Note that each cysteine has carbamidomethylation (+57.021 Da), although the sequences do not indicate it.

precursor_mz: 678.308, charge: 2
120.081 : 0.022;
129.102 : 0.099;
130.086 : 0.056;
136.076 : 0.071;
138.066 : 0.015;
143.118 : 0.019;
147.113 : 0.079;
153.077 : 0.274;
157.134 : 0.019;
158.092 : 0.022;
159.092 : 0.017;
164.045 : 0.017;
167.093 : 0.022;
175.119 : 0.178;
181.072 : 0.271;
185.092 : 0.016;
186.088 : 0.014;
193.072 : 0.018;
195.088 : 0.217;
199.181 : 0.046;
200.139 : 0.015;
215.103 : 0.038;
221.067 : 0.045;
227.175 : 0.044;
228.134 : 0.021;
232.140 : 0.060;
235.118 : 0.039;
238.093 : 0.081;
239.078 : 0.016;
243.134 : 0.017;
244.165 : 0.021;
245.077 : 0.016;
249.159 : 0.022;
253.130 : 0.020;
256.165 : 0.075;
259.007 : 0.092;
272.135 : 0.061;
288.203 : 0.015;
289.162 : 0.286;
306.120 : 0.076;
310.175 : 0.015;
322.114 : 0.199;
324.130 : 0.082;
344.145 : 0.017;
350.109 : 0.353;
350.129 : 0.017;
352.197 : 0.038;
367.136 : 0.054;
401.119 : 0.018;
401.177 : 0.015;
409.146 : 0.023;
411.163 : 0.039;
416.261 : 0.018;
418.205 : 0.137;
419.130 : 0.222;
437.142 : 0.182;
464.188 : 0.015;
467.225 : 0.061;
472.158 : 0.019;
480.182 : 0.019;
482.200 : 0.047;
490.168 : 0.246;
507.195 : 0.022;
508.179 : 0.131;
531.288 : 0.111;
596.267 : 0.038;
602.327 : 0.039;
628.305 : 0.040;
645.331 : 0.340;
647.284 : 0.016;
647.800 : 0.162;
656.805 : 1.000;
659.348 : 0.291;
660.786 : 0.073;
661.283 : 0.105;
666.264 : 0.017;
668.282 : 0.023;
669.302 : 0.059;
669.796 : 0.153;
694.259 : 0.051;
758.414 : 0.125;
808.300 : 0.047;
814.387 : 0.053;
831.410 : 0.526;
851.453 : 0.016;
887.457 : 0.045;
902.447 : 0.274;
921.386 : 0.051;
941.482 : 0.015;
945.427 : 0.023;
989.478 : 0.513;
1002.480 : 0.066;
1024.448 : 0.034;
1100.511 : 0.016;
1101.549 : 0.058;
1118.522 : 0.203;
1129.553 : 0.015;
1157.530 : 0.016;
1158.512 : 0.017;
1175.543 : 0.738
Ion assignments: y1 +R (175.119); y2 +N (289.162); y3 +E (418.205); y4 +L (531.288); y5 +N (645.331); y6 +W (831.410); y7 +A (902.447); y8 +S (989.478); y9 +E (1118.522); y10 +G (1175.543); b1 +(carb)-H (181.072); b2 +G (238.093); b3 +E (367.136); y1-NH3 (158.092); y2-NH3 (272.135); y3-NH3 (401.177); y5-NH3 (628.305); y6-NH3 (814.387); y9-H2O (1100.511); y10-H2O (1157.530); y10-NH3 (1158.512); b5-H2O (507.195); b7-NH3 (808.300); b8-NH3 (921.386); a1 (153.077); precursor-H2O++ (669.302); precursor-NH3++ (669.796); internal-NL-CO (200.139); internal-NL (228.134); internal-LE (243.134); imm. W (159.092)
Proposed peptide: (carb)-HGESAWNLENR (prob. 0.90)
PTMs: carbamylation on the N-terminus | Theoretical neutral mass: 1354.6014 Da | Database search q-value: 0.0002 | Organism: Homo sapiens | Observed mass: 1354.601 Da | Residues the ladder does not order: none

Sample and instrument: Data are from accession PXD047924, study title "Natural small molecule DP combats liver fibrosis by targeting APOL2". Source organism: Homo sapiens. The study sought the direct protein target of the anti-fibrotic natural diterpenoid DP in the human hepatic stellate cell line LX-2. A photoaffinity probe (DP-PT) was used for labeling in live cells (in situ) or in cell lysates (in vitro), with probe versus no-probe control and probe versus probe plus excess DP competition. The enzyme used for digestion was trypsin. The instrument in this experiment was Q Exactive; ions were fragmented by HCD.